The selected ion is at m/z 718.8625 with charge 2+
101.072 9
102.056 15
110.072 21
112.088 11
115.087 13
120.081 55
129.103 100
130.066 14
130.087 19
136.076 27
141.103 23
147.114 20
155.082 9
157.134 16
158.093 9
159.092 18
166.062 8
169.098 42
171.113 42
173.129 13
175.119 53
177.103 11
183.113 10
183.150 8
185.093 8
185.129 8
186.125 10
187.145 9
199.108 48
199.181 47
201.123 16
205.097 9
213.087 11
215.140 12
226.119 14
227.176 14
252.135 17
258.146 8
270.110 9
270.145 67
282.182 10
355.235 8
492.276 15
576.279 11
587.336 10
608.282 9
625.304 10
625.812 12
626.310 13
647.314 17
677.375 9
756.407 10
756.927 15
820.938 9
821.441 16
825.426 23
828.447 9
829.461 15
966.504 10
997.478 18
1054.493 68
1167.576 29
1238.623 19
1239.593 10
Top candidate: TPALGGDTVWTYR
P(correct): 99%
PTMs: none
Molecular formula: C65H97N17O20
Precursor error: +0.6 ppm
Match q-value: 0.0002
Organism: Nitrospira moscoviensis
Neutral mass: 1435.710 Da
Explained peaks:
101.072 9 unknown
102.056 15 unknown
110.072 21 unknown
112.088 11 Imm-R-NH3
115.087 13 unknown
120.081 55 unknown
129.103 100 unknown
130.066 14 unknown
130.087 19 unknown
136.076 27 Imm-Y
141.103 23 unknown
147.114 20 unknown
155.082 9 unknown
157.134 16 unknown
158.093 9 y1-NH3
159.092 18 Imm-W
166.062 8 unknown
169.098 42 unknown
171.113 42 a2
173.129 13 unknown
175.119 53 y1
177.103 11 unknown
183.113 10 unknown
183.150 8 unknown
185.093 8 unknown
185.129 8 unknown
186.125 10 unknown
187.145 9 unknown
199.108 48 b2
199.181 47 unknown
201.123 16 unknown
205.097 9 unknown
213.087 11 unknown
215.140 12 unknown
226.119 14 unknown
227.176 14 unknown
252.135 17 b3-H2O
258.146 8 unknown
270.110 9 unknown
270.145 67 b3
282.182 10 internal PAL
355.235 8 unknown
492.276 15 unknown
576.279 11 unknown
587.336 10 unknown
608.282 9 y4-NH3
625.304 10 y4
625.812 12 unknown
626.310 13 unknown
647.314 17 unknown
677.375 9 unknown
756.407 10 unknown
756.927 15 unknown
820.938 9 unknown
821.441 16 unknown
825.426 23 y6
828.447 9 unknown
829.461 15 unknown
966.504 10 unknown
997.478 18 y8
1054.493 68 y9
1167.576 29 y10
1238.623 19 y11
1239.593 10 unknown

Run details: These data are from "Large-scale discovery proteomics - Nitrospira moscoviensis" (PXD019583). Species: Nitrospira moscoviensis. Sample conditions: strain: M-1; genome: NZ_CP011801.1; material: cells; medium: NOB mineral salts medium with nitrite; setting: membrane bioreactor, steady state; extract: membrane protein fraction (DDM solubilised). Digest: trypsin. Mass spectrometer: Q Exactive.